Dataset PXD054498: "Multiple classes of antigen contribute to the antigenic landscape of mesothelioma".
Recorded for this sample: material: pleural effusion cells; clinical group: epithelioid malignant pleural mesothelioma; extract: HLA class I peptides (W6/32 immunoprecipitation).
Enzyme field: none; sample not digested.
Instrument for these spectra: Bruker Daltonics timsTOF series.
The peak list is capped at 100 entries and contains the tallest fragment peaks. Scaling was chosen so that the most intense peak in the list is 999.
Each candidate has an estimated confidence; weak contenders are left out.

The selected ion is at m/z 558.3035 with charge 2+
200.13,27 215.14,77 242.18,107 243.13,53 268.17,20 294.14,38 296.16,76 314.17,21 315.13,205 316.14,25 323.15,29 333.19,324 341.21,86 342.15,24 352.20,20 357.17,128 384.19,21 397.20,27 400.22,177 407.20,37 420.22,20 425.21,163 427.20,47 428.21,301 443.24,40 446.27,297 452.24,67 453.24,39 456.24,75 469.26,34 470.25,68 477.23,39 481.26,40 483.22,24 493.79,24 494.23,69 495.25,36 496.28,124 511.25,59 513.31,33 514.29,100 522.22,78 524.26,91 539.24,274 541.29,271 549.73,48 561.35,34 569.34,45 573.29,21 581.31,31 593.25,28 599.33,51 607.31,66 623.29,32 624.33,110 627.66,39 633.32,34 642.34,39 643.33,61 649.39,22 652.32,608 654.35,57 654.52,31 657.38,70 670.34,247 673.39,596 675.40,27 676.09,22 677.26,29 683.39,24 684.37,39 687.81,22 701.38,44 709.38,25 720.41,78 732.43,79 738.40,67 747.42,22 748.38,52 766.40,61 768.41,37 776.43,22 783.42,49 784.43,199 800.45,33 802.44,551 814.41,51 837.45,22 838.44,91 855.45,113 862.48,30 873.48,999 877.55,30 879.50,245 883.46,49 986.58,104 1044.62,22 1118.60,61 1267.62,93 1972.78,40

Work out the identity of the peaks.
333.19	y2 +KW
446.27	y3 +L
673.39	y5 +NI
802.44	y6 +E
873.48	y7 +A
986.58	y8 +L
493.79	y8++
243.13	b2 +EL
314.17	b3 +A
670.34	b6 +ENI
783.42	b7 +L
784.43	y6-H2O
855.45	y7-H2O
296.16	b3-H2O
425.21	b4-H2O
539.24	b5-H2O
652.32	b6-H2O
766.40	b7-NH3
215.14	a2
642.34	a6
315.13	internal AEN
341.21	internal NIL
357.17	internal ENI
428.21	internal LAEN
470.25	internal ENIL

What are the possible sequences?
ELAENILKW
Assignment confidence: 0.99

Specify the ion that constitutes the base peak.
The signal at m/z 873.48 is annotated y7: the last 7 residues (AENILKW), charge 1+.

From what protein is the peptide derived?
HAUS augmin-like complex subunit 2 (HAUS2, Q9NVX0), residues 182 to 190.

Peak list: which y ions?
y2, y3, y5, y6, y7 and y8.

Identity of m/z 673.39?
Identity of m/z 673.39: y5 - the last 5 residues (NILKW), charge 1+.